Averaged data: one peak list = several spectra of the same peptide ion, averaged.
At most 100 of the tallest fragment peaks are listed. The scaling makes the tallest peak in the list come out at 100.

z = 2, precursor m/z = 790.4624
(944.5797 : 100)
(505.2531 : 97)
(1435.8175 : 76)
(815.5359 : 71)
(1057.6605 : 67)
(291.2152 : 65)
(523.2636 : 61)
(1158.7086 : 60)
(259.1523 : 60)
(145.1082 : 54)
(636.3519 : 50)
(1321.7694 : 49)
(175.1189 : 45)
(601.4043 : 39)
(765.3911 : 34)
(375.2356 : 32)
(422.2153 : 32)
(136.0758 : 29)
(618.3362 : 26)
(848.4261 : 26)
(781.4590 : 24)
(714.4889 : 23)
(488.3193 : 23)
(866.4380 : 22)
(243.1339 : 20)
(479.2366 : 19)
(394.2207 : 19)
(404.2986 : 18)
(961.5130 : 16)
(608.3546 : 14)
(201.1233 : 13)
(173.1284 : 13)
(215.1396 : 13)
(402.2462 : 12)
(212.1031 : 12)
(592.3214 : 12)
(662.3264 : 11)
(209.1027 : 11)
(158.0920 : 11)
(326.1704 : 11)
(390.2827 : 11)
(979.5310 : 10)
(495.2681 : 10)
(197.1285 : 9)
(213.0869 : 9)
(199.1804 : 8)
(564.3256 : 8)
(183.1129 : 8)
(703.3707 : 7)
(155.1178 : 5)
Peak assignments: y1 +R at 175.1189, y3 +SL at 375.2356, y4 +I at 488.3193, y5 +L at 601.4043, y6 +I at 714.4889, y7 +T at 815.5359, y8 +E at 944.5797, y9 +I at 1057.6605, y10 +T at 1158.7086, y11 +Y at 1321.7694, b1 +(+144.10)-N at 259.1523, b2 +Y at 422.2153, b3 +T at 523.2636, b4 +I at 636.3519, b5 +E at 765.3911, b6 +T at 866.4380, b7 +I at 979.5310, y1-NH3 at 158.0920, b3-H2O at 505.2531, b4-H2O at 618.3362, b6-H2O at 848.4261, b7-H2O at 961.5130, a2 at 394.2207, a3 at 495.2681, a4 at 608.3546, parent-H2O^2 at 781.4590, internal-IS-CO at 173.1284, internal-IS-H2O at 183.1129, internal-TI-H2O at 197.1285, internal-IS at 201.1233, internal-TI at 215.1396, internal-IE at 243.1339, immonium Y at 136.0758, tag ion at 145.1082
Likeliest peptide: (+144.10)-NYTIETILISLR
Estimated confidence: very strong, 99%
Alternative assignments: n/a
Mods: an iTRAQ 4-plex tag on the N-terminus
Molecular formula: C69[13C]3H122N17[15N]O21
Monoisotopic mass: 1578.9103 Da
Matched intensity: 80%
Order taken from the database: S10-L11

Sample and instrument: The sample derives from Plasmodium falciparum. Precursors were fragmented using HCD.